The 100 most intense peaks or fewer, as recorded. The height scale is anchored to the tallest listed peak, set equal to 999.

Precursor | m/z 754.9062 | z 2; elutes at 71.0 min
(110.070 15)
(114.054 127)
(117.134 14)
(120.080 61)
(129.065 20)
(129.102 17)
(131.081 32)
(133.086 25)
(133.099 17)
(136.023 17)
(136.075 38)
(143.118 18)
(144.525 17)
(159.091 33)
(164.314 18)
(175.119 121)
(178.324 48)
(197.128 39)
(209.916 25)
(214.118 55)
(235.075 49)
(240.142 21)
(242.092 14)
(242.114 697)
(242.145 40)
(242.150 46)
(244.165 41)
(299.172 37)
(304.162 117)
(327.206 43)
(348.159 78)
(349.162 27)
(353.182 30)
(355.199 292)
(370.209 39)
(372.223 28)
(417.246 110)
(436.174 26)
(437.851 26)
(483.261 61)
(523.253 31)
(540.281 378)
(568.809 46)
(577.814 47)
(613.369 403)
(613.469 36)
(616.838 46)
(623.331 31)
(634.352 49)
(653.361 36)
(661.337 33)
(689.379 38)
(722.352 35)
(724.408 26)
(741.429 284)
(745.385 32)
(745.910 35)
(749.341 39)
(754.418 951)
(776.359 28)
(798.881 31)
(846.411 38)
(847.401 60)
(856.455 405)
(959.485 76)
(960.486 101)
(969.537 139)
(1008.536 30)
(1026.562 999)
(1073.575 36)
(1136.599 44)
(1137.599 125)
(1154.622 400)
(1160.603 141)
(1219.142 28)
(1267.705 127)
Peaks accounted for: 175.12 is y1, 304.16 is y2, 417.25 is y3, 613.37 is y5, 741.43 is y6, 856.46 is y7, 969.54 is y8, 1026.56 is y9, 1154.62 is y10, 577.81 is y10²⁺, 1267.71 is y11, 634.35 is y11²⁺, 114.05 is b1, 242.11 is b2, 355.20 is b3, 483.26 is b4, 540.28 is b5, 653.36 is b6, 724.41 is y6-NH3, 1136.60 is y10-H2O, 1137.60 is y10-NH3, 568.81 is y10-H2O²⁺, 689.38 is y12-H2O²⁺, 523.25 is b5-NH3, 214.12 is a2, 327.21 is a3, 745.91 is precursor-H2O²⁺, 197.13 is internal PV, 242.15 is internal QL, 299.17 is internal LQG, 370.21 is internal QLQ
Candidates:
1. (+42.01)-AQLQGLDQPVLER [confident, 99%]
Elemental formula: C65H109N19O22
Theoretical neutral mass: 1507.7995 Da
Backbone bonds with an ion: 11 of 12
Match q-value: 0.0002
Stretches of unproven order: P9-V10

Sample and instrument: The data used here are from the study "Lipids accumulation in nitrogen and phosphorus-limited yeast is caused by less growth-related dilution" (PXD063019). Organisms in this study: Yarrowia lipolytica and Rhodotorula toruloides. The sample: strain: IFO0880; material: cells; method: label-free data-dependent acquisition, Orbitrap Fusion Lumos. Enzymatic digestion was performed using trypsin. Fragment ions were generated by HCD.